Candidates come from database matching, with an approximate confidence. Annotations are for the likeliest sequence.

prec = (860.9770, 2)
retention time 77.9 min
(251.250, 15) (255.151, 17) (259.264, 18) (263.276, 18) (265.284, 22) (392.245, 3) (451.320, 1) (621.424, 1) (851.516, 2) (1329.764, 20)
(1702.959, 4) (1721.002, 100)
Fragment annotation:
* 451.320 = y1
Proposed peptide: [TMTpro]-MYIQQTSNK[TMTpro]
Match confidence: possible
Precursor neutral mass: 1719.939 Da

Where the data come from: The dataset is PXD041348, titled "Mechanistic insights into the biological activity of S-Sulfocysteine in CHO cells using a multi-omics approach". Sample: Cricetulus griseus. Conditions of this sample: run type: fraction series; strain: CHO-K1 GS; material: cells; extract: tryptic peptides, high pH reversed-phase fraction; fraction: fraction 3. Protein cleavage by trypsin. Run on timsTOF Pro.